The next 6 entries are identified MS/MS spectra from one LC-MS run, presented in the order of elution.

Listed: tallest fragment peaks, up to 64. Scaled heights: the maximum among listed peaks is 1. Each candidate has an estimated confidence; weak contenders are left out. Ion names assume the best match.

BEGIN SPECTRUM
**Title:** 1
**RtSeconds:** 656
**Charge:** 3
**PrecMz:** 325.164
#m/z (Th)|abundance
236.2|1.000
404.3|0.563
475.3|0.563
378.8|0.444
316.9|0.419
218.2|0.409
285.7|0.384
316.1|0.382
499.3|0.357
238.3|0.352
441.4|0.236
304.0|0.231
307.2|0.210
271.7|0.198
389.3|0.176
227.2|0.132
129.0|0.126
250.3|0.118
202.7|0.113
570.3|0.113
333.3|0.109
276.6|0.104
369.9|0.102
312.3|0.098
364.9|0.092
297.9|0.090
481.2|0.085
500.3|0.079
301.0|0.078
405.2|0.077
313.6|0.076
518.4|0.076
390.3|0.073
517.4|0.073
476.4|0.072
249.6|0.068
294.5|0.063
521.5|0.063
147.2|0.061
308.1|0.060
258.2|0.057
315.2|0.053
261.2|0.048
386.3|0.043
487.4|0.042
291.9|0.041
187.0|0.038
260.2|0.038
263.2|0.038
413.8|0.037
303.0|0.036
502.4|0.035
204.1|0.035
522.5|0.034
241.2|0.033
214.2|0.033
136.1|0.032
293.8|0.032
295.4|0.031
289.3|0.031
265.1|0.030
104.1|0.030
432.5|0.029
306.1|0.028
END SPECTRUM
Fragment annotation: 147.2 is y1; 202.7 is y4 2+; 218.2 is y2; 238.3 is y5 2+; 250.3 is b4 2+; 276.6 is y8 3+ or b5-H2O 2+; 285.7 is b5 2+; 312.3 is b6-H2O 2+; 315.2 is y3-H2O; 333.3 is y3; 369.9 is b7-H2O 2+; 378.8 is b7 2+; 404.3 is y4; 405.2 is y4 13C; 413.8 is y8 2+; 475.3 is y5; 476.4 is y5 13C; 481.2 is b4-H2O; 499.3 is b4; 500.3 is b4 13C; 570.3 is b5
Candidate: M(ox)HTIAADAK
Confidence: 0.99
Backbone bonds with an ion: 6 of 8 | Order not shown by the fragments: H2-I4

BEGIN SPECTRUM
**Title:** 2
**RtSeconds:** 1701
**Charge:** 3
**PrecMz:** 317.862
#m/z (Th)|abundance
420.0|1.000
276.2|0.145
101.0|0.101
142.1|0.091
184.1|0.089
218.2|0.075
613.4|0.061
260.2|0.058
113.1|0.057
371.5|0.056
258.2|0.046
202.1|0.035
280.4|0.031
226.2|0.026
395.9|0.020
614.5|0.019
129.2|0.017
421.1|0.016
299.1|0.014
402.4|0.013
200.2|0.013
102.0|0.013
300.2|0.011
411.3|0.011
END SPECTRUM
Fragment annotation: 280.4 is y7 3+; 371.5 is y6 2+; 420.0 is y7 2+; 613.4 is y5; 614.5 is y5 13C
Candidate: LPKPNLNR
Confidence: 0.99
Backbone bonds with an ion: 3 of 7 | Order not shown by the fragments: P4-R8

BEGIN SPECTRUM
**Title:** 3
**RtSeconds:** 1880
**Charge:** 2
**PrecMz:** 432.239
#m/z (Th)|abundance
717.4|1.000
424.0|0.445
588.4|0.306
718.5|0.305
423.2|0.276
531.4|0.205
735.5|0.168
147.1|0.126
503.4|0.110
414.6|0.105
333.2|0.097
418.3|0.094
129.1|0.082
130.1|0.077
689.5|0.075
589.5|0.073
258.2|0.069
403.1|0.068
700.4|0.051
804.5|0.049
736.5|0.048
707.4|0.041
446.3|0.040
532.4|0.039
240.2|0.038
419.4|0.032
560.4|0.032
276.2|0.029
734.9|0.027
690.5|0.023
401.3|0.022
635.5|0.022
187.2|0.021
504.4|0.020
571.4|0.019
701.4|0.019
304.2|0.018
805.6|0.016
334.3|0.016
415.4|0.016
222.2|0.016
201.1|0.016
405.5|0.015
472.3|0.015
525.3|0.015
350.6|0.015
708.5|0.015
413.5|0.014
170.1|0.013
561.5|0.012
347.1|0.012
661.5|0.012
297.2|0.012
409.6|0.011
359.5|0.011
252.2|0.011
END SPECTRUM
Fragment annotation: 129.1 is a1 or y1-H2O; 147.1 is y1; 258.2 is y2-H2O; 333.2 is y3; 401.3 is b3-NH3; 418.3 is b3; 419.4 is b3 13C; 423.2 is precursor-H2O 2+; 446.3 is y4; 503.4 is a4; 531.4 is b4; 532.4 is b4 13C; 588.4 is b5; 589.5 is b5 13C; 700.4 is b6-NH3; 701.4 is b6-NH3 13C; 707.4 is y6; 708.5 is y6 13C; 717.4 is b6; 718.5 is b6 13C
Candidate: RFNIGEK
Confidence: 0.99
Backbone bonds with an ion: 5 of 6 | Order not shown by the fragments: F2-N3

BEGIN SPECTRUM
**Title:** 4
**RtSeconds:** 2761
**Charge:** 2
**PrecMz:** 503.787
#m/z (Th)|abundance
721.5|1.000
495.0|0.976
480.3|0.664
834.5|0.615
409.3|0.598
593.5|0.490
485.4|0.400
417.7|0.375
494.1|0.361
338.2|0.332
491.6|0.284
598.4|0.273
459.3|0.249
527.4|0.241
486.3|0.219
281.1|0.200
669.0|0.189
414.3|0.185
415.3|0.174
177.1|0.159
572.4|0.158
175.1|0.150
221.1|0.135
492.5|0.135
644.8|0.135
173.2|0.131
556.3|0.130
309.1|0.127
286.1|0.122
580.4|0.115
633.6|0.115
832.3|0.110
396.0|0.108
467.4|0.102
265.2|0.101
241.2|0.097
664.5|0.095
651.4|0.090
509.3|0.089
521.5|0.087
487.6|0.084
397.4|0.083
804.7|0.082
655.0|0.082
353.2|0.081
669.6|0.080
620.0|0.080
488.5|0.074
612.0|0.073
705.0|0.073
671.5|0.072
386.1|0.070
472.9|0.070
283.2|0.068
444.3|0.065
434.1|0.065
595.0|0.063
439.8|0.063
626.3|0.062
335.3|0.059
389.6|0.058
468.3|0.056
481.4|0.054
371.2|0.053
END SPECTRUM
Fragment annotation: 173.2 is b2; 175.1 is y1; 286.1 is b3; 338.2 is y2; 409.3 is y3; 414.3 is b5; 417.7 is y8 2+; 480.3 is y4; 481.4 is y4 13C; 495.0 is precursor-H2O 2+; 509.3 is b6-H2O; 527.4 is b6; 580.4 is b7-H2O; 593.5 is y5; 598.4 is b7; 651.4 is b8-H2O; 664.5 is y6; 669.6 is b8; 721.5 is y7; 832.3 is b9; 834.5 is y8
Candidate: TAIGALAAYR
Confidence: 0.99
Backbone bonds with an ion: 8 of 9 | Order not shown by the fragments: T1-A2

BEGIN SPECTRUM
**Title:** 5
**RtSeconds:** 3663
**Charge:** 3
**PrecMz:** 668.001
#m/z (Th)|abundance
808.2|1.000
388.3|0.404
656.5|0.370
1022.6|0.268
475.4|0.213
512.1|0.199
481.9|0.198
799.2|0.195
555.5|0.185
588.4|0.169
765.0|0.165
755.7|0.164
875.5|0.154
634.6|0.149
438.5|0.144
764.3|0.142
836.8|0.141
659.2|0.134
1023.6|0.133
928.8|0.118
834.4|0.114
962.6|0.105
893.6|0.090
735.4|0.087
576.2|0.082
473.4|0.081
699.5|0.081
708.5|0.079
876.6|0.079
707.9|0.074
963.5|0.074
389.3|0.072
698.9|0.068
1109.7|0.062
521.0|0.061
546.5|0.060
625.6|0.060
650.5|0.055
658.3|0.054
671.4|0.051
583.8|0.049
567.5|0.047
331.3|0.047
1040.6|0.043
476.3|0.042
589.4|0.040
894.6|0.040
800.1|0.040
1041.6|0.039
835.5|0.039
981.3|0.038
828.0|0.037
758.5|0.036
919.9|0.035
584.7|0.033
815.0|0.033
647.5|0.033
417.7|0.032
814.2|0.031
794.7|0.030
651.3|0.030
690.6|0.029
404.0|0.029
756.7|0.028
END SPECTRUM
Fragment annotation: 331.3 is y3; 388.3 is y4; 389.3 is y4 13C; 438.5 is y9-H2O 2+; 475.4 is y5; 476.3 is y5 13C; 481.9 is b8 2+; 512.1 is y10-H2O 2+; 521.0 is y10 2+; 555.5 is b9 2+; 588.4 is y6; 589.4 is y6 13C; 634.6 is b11 2+; 671.4 is b6; 735.4 is y7; 755.7 is b13-H2O 2+; 764.3 is b13 2+; 799.2 is b14-H2O 2+; 808.2 is b14 2+; 834.4 is b7; 835.5 is b7 13C; 836.8 is b15 2+; 893.6 is y9; 894.6 is y9 13C; 928.8 is b17 2+ or y17-H2O 2+; 962.6 is b8; 963.5 is b8 13C; 1022.6 is y10-H2O; 1023.6 is y10-H2O 13C; 1040.6 is y10; 1109.7 is b9
Candidate: KLDGQEYQFGTFISGPSK
Confidence: 0.99
Backbone bonds with an ion: 9 of 17 | Order not shown by the fragments: K1-E6, G10-T11, P16-K18

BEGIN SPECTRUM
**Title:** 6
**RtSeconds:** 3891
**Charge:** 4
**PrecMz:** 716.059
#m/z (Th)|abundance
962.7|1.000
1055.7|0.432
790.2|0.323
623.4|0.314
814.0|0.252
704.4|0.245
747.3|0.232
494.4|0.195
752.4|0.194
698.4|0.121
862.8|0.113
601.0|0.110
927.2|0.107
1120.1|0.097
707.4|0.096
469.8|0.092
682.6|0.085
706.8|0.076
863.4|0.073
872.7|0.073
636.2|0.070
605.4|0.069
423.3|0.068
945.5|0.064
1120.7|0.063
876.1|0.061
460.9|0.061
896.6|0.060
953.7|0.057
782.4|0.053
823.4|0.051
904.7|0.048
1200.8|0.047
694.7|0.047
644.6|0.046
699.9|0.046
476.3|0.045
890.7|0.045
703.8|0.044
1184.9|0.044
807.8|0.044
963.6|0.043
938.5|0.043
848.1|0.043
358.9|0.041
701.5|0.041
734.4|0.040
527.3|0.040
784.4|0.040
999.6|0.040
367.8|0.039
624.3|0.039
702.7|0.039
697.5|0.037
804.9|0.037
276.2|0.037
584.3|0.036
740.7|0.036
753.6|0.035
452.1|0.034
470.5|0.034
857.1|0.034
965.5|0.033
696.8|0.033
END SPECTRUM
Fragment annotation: 276.2 is y2; 423.3 is y3; 469.8 is y7 2+; 476.3 is y4-H2O; 494.4 is y4; 623.4 is y5 or b5; 704.4 is b18 3+; 734.4 is y6-H2O; 747.3 is y19 3+ or b19 3+; 752.4 is y6; 753.6 is y6 13C; 790.2 is b20 3+; 814.0 is b21 3+; 862.8 is b22 3+; 876.1 is y15 2+; 927.2 is b16 2+; 938.5 is y7; 962.7 is b17 2+; 1055.7 is b18 2+; 1120.1 is y19 2+ or b19 2+
Candidate: YKDTDPYDLSDLSHDSAWEEAM(ox)TR
Confidence: 0.90
Backbone bonds with an ion: 7 of 23 | Order not shown by the fragments: Y1-L9, S10-S16, T23-R24

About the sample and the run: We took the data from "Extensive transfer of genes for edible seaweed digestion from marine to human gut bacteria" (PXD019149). Sample origin: Bacteroides thetaiotaomicron. Sample conditions: strain: 3731. Protease used: trypsin. Spectra were acquired by CID fragmentation; the instrument was LTQ Orbitrap Classic. MS2 resolution: low (0.5 m/z tolerance).